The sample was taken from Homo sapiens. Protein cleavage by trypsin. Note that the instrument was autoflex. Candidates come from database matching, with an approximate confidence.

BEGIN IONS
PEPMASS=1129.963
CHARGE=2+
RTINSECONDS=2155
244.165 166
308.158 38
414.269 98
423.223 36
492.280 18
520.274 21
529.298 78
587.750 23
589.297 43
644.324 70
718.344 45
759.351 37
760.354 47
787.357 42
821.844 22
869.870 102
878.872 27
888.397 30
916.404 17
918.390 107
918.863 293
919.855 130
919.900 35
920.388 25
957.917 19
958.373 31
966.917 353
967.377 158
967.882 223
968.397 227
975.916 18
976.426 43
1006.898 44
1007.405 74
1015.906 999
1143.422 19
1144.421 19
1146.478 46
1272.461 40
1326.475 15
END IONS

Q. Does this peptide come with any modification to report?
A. Yes. Reportable: phosphorylation on S10.

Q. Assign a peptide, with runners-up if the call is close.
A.
1. EVPPPPAEES(ph)EEEDDDGLPK | almost certain

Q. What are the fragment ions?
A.
244.165  y2
414.269  y4
529.298  y5
644.324  y6
759.351  y7
888.397  y8
1146.478  y10
918.863  y16 2+
967.377  y17 2+
1015.906  y18 2+
423.223  b4
520.274  b5
869.870  y16-H3PO4 2+
918.390  y17-H3PO4 2+
958.373  y17-H2O 2+
966.917  y18-H3PO4 2+
1006.898  y18-H2O 2+
308.158  b3-H2O
492.280  a5
589.297  int PPPPAE
967.882  y17 2+ iso1
1007.405  y18-H2O 2+ iso1